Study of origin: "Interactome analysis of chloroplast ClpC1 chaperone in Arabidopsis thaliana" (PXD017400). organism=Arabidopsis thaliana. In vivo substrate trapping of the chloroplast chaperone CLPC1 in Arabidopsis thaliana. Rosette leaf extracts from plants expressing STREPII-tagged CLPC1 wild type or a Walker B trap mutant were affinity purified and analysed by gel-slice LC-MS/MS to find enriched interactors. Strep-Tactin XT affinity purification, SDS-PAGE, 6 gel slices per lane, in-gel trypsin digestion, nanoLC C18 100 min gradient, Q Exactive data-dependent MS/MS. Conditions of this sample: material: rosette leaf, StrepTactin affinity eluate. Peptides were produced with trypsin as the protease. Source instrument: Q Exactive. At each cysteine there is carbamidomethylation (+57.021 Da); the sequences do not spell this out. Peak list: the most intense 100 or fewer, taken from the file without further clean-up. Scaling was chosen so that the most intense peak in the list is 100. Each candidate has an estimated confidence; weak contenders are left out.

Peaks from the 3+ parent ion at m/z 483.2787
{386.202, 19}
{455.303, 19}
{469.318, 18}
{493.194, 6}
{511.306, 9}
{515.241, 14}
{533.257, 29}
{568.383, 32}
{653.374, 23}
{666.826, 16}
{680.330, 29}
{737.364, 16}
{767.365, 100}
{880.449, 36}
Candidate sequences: {"IKNIVISFEEQK": "90%"}
Modifications: none; Calculated mass: 1446.8082 Da; Matched intensity: 79%; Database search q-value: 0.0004; Species: Arabidopsis thaliana; Neutral mass: 1446.814 Da; Order not fixed by the main ion series: I1-I4, E9-K12
Peak annotations: y4 = 533.257, y5 = 680.330, y6 = 767.365, y7 = 880.449, b4 = 469.318, b5 = 568.383, y3-H2O = 386.202, int KNIV = 455.303, int SFEE = 493.194